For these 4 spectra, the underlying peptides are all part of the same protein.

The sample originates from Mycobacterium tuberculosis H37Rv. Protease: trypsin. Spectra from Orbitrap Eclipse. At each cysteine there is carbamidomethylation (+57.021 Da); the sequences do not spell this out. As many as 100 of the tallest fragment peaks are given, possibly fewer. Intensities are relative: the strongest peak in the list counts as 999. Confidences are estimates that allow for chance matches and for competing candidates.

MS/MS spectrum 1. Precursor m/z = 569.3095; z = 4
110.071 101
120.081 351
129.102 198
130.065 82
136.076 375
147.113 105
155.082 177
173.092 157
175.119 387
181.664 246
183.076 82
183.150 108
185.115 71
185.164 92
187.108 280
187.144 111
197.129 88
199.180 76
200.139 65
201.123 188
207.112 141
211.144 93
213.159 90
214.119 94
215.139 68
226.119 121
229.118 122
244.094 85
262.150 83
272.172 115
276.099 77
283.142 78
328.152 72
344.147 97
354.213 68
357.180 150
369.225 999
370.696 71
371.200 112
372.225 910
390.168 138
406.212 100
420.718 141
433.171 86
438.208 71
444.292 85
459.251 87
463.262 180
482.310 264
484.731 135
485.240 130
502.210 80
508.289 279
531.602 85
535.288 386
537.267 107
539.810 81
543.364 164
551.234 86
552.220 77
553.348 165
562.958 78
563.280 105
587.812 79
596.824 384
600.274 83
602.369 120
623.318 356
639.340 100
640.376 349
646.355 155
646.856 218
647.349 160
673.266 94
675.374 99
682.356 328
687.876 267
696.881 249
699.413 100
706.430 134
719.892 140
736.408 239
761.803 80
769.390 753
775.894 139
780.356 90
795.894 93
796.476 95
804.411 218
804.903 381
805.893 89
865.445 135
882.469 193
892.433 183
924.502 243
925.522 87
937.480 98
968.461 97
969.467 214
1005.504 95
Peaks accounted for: 147.113 y1 | 372.225 y4 | 535.288 y5 | 682.356 y6 | 769.390 y7 | 882.469 y8 | 200.139 b2 | 736.408 b7 | 596.824 b11(2+) | 646.355 b12(2+) | 696.881 b13(2+) | 129.102 y1-H2O | 201.123 y2-NH3 | 354.213 y4-H2O | 865.445 y8-NH3 | 587.812 b11-H2O(2+) | 687.876 b13-H2O(2+) | 226.119 internal PGA | 344.147 internal LDD | 438.208 internal HGDK | 110.071 H immonium | 120.081 F immonium | 136.076 Y immonium | 646.856 b12(2+) iso1
Putative IDs:
1. KAHGDKVILDDVTLSFYPGAK | 99%

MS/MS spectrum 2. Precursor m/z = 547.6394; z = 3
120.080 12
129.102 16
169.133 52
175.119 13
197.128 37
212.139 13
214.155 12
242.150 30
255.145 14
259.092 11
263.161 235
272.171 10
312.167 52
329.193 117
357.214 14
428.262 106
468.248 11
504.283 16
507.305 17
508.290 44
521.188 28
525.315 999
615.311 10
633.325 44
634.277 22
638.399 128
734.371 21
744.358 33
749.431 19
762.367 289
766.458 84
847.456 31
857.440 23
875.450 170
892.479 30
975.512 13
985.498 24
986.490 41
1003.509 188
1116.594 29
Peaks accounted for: 175.119 y1 | 272.171 y2 | 329.193 y3 | 428.262 y4 | 525.315 y5 | 263.161 y5(2+) | 638.399 y6 | 766.458 y7 | 357.214 b3 | 504.283 b4 | 633.325 b5 | 762.367 b6 | 875.450 b7 | 1003.509 b8 | 1116.594 b9 | 255.145 y2-NH3 | 312.167 y3-NH3 | 508.290 y5-NH3 | 749.431 y7-NH3 | 615.311 b5-H2O | 744.358 b6-H2O | 857.440 b7-H2O | 985.498 b8-H2O | 986.490 b8-NH3 | 734.371 a6 | 847.456 a7 | 975.512 a8 | 169.133 internal PV-CO | 197.128 internal PV | 214.155 internal IQ-CO | 242.150 internal IQ | 259.092 internal EE | 521.188 internal DFEE | 120.080 F immonium
Putative IDs:
1. KLDFEEIQIPVGPR | 99%

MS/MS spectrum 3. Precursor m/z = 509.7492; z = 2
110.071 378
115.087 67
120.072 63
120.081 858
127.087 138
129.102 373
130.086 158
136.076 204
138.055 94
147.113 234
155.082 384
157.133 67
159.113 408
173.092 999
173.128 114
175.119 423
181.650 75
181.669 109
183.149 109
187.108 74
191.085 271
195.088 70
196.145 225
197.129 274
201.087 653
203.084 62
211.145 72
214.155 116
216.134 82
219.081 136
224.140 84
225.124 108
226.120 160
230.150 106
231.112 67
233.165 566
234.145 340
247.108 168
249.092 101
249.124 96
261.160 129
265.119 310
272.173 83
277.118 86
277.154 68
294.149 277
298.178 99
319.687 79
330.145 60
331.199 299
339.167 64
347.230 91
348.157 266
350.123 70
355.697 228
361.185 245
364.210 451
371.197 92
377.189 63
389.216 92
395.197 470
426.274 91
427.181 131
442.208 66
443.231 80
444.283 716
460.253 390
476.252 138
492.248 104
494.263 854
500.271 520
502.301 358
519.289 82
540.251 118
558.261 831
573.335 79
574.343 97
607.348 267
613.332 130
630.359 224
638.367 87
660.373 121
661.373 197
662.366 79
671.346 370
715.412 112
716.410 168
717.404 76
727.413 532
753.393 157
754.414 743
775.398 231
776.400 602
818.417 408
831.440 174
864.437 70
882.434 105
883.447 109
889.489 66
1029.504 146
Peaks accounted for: 147.113 y1 | 294.149 y2 | 395.197 y3 | 558.261 y4 | 671.346 y5 | 818.417 y6 | 201.087 b2 | 348.157 b3 | 129.102 y1-H2O | 130.086 y1-NH3 | 230.150 y2-CH4SO | 331.199 y3-CH4SO | 377.189 y3-H2O | 494.263 y4-CH4SO | 540.251 y4-H2O | 607.348 y5-CH4SO | 754.414 y6-CH4SO | 330.145 b3-H2O | 443.231 b4-H2O | 173.092 a2 | 120.081 F immonium | 136.076 Y immonium
Putative IDs:
1. AEFIYTM(+15.99)K | 99%
Likely co-fragmented peptide: M(+15.99)AM(+15.99)MFEDGHPLSK, charge 3, m/z 509.22; its peaks: 219.081 b2 | 234.145 y2 | 347.230 y3 | 444.283 y4 | 638.367 y6 | 753.393 y7 | 882.434 y8 | 1029.504 y9

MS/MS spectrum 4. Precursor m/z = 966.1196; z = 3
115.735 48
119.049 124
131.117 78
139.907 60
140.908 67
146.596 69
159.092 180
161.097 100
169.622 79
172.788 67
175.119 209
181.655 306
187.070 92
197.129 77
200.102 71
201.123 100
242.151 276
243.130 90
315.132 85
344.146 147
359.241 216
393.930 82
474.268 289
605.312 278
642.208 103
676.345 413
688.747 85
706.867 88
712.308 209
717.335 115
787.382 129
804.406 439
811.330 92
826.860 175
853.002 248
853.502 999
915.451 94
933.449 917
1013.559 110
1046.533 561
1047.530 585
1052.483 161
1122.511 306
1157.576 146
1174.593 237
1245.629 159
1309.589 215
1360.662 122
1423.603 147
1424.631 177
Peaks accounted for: 175.119 y1 | 359.241 y3 | 474.268 y4 | 605.312 y5 | 676.345 y6 | 804.406 y7 | 933.449 y8 | 1046.533 y9 | 1174.593 y10 | 1245.629 y11 | 1360.662 y12 | 242.151 b2 | 1122.511 b10 | 712.308 b12(2+) | 787.382 y7-NH3 | 1157.576 y10-NH3 | 200.102 internal AQ | 315.132 internal DAQ | 344.146 internal DLD | 159.092 W immonium | 1047.530 y9 iso1
Putative IDs:
1. LQEELDHADAWDLDAQLEQAMDALR | 99%

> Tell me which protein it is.
Energy-dependent translational throttle protein EttA (ettA, P9WQK3).

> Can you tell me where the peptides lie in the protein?
AEFIYTMK (2-9), KAHGDKVILDDVTLSFYPGAK (13-33), LQEELDHADAWDLDAQLEQAMDALR (125-149), KLDFEEIQIPVGPR (303-316).

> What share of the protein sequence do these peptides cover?
Residues covered: 68; residues in the protein: 558; coverage: 12%.